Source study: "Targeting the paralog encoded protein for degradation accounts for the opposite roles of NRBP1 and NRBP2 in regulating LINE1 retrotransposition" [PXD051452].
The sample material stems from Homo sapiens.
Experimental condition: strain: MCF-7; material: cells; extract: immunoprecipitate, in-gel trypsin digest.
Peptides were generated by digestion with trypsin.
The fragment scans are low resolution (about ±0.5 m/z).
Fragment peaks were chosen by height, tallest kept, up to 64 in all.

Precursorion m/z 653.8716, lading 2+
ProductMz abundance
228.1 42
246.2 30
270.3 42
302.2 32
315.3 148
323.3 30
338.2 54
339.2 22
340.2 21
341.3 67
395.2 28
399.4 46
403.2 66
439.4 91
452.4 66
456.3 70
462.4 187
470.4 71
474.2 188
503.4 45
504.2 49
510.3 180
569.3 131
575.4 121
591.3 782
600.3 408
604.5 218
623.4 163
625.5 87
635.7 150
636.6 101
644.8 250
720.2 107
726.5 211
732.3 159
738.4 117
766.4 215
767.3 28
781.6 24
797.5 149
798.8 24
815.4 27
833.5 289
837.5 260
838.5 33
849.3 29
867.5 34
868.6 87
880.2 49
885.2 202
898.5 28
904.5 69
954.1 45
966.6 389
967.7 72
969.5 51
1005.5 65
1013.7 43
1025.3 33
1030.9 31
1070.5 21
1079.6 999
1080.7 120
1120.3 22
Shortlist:
- VKLEAE[Methyl]IATYR: 0.90
Modified residues: methylation on E6
Molecular formula: C59H99N15O18
Theoretical neutral mass: 1305.7293 Da
Intensity explained: 45%
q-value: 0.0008
Protein: Keratin, type I cytoskeletal 18 (KRT18, P05783)
Location: 371-381
Species: Homo sapiens
Measured neutral mass: 1305.729 Da
Order not fixed by the main ion series: Y10-R11
Peak labels: 1079.6 y9, 966.6 y8, 837.5 y7, 644.8 precursor-H2O²⁺, 604.5 y10²⁺, 766.4 y6, 510.3 y4, 623.4 y5, 797.5 b7, 1080.7 y9 iso1, 439.4 y3, 868.6 b8, 967.7 y8 iso1, 470.4 b4, 341.3 b3, 452.4 b4-H2O, 338.2 y2, 969.5 b9, 838.5 y7 iso1, 323.3 b3-H2O, 767.3 y6 iso1